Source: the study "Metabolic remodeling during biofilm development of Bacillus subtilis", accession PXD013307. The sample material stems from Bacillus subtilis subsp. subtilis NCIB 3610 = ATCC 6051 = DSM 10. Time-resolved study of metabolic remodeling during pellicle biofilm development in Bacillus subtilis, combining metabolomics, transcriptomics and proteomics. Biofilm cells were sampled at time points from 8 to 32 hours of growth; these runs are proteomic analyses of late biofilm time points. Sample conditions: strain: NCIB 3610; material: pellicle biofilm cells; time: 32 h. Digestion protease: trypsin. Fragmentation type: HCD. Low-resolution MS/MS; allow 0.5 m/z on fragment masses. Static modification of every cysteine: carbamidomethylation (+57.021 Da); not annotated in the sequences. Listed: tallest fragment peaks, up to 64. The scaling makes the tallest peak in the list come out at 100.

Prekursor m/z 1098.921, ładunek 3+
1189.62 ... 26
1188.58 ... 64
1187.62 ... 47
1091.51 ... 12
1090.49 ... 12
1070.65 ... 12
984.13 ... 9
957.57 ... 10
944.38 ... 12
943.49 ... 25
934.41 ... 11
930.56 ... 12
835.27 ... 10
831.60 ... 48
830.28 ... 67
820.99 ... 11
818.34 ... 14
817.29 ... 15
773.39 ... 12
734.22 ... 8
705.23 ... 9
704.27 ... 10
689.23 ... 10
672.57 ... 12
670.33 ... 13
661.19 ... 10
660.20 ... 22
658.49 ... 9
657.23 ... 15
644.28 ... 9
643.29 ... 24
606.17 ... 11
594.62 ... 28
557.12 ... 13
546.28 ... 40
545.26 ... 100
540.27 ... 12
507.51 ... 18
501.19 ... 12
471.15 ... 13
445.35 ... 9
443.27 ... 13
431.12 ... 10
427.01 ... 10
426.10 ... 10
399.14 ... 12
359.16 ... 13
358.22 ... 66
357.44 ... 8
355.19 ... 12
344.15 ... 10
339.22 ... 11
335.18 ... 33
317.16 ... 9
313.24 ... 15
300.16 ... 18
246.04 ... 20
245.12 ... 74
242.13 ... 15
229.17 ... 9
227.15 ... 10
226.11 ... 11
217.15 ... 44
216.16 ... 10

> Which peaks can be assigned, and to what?
y3 +STK = 335.18, y5 +PI = 545.26, y6 +D = 660.20, y7 +L = 773.39, y8 +G = 830.28, y9 +I = 943.49, y10 +F = 1090.49, y11 +P = 1187.62, b2 +LM = 245.12, b3 +L = 358.22, b4 +I = 471.15, b6 +QA = 670.33, b8 +FL = 930.56, y3-H2O = 317.16, y6-NH3 = 643.29, a2 = 217.15, b7 or b14-H2O(2+) = 817.29, b3 isotope = 359.16, y5 isotope = 546.28, y6-NH3 isotope = 644.28, y6 isotope = 661.19, y9 isotope = 944.38

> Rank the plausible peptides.
LMLIQAFLSKPDMYVIDEPFIGLDPISTK
How sure: secure